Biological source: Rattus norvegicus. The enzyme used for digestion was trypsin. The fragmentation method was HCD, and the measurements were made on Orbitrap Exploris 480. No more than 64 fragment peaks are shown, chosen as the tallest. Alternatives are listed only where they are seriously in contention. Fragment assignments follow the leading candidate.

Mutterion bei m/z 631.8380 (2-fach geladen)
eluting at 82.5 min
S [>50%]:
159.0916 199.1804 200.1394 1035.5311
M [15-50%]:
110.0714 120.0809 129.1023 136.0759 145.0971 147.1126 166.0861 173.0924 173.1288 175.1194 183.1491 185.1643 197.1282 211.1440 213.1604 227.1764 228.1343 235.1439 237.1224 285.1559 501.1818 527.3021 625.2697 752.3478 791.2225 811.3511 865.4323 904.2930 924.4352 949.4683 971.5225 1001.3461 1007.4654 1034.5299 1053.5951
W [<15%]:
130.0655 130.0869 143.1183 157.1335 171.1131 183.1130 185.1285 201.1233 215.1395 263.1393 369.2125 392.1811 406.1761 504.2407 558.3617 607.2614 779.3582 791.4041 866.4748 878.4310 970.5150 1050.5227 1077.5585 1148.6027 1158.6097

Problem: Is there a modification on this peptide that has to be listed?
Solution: None.

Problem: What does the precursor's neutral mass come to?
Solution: 1261.661 Da, calculated as (m/z − 1.00728) × 2.

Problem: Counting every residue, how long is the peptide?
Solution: 11 amino acid residues.

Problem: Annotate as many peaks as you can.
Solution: y1 +K at 147.1126; y6 at 752.3478; y7 +L at 865.4323; y9 +GI at 1035.5311; b2 +NI at 228.1343; b3 +G at 285.1559; y1-H2O at 129.1023; y1-NH3 at 130.0869; a2 at 200.1394; immonium F at 120.0809

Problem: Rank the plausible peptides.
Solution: NIGILFEEAEK (confidence 99%)